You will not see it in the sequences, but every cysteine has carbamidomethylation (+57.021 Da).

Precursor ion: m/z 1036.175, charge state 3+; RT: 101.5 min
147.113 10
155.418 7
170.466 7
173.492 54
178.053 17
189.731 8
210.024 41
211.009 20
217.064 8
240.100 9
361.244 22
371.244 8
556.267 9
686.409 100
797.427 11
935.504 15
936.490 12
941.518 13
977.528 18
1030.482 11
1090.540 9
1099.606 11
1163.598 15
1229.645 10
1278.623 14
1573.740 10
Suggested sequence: KILEENITSAEASGEQQDGEYQPEVTLK, probability 0.90
PTMs: none; Monoisotopic mass: 3105.4990 Da; Share of listed intensity explained: 40%; Cleavages seen: 7 of 27; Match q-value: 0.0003; Source protein: SRSF protein kinase 2 (Srpk2, A0A0R4J124); Location: 298-325; Organism: Mus musculus; Precursor neutral mass: 3105.503 Da
Marked peaks: 147.113 [y1], 361.244 [y3], 686.409 [y6], 977.528 [y8], 1099.606 [b10], 1163.598 [y10], 1278.623 [y11]

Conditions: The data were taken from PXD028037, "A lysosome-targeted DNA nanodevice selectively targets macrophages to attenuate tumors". Biological source: Mus musculus. enzyme=trypsin. MS/MS on Orbitrap Fusion Lumos, fragmentation by HCD.